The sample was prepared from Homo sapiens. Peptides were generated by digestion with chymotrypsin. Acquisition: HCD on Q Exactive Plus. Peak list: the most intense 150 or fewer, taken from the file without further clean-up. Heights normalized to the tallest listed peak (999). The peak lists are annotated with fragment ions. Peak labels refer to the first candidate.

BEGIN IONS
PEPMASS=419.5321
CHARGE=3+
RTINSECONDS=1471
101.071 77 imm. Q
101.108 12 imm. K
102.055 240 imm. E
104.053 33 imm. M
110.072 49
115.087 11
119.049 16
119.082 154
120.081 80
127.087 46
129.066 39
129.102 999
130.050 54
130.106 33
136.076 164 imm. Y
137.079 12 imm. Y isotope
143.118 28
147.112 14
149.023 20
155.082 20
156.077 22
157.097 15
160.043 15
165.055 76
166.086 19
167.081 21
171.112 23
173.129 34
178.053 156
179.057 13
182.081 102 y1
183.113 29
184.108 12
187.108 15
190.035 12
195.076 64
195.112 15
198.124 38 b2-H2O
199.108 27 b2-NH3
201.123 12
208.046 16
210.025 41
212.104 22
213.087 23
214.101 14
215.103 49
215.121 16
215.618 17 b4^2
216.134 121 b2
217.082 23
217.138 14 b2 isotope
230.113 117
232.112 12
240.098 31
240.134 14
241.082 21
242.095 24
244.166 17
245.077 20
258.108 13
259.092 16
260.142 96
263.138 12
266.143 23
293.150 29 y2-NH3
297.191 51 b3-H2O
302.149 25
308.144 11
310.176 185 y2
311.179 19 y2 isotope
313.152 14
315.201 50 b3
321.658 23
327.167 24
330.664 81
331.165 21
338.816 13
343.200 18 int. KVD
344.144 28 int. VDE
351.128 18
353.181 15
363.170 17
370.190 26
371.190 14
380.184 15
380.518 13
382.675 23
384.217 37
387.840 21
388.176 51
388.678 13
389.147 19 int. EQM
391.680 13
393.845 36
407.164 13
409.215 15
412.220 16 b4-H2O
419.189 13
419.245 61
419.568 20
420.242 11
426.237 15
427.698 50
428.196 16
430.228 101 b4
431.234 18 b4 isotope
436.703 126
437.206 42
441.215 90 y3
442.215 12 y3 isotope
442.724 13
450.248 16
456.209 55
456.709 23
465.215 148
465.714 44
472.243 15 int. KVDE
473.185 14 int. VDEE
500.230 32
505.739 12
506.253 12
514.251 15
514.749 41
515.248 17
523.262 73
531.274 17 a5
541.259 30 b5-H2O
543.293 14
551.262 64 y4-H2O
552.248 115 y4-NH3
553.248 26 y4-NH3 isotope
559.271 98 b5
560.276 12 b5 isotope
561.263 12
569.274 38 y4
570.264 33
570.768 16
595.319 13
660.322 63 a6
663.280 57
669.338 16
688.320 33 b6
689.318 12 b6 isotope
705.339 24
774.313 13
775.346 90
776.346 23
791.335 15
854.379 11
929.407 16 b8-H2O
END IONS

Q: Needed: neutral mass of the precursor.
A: The calculation (m/z − 1.00728) × 3 returns 1255.574 Da.

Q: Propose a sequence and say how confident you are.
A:
- SKVDEEQMKY (0.99)